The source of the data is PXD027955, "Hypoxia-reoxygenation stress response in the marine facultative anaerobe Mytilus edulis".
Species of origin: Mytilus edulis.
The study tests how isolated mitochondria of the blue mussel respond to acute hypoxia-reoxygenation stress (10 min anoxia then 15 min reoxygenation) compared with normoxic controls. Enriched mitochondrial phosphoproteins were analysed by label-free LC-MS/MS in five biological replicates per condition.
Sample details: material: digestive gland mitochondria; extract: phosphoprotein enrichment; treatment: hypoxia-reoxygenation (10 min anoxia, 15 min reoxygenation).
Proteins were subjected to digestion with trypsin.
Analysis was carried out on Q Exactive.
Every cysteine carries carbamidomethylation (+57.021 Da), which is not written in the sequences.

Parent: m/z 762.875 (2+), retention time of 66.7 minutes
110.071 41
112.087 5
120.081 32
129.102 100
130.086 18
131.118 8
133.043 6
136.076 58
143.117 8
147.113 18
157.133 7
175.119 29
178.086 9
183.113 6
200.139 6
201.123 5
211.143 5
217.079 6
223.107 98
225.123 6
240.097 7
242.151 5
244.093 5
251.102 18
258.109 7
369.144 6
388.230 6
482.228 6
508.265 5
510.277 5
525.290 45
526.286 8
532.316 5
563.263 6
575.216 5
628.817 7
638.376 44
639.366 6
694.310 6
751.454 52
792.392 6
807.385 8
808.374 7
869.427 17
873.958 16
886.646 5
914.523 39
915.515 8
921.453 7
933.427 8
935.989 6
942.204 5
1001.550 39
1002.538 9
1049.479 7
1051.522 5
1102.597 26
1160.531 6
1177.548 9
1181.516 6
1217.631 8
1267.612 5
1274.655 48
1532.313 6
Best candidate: SYGDTSYIIHNVR (0.99)
Mods: none; Bond coverage: 10 of 12; Residues whose order the peaks leave open: S1-Y2, N11-V12
Peak identities: 175.119 y1, 388.230 y3, 525.290 y4, 638.376 y5, 751.454 y6, 914.523 y7, 1001.550 y8, 1102.597 y9, 1217.631 y10, 1274.655 y11, 251.102 b2, 508.265 y4-NH3, 628.817 y11-H2O++, 223.107 a2, 217.079 DT internal, 110.071 imm. H, 112.087 imm. R-NH3, 136.076 imm. Y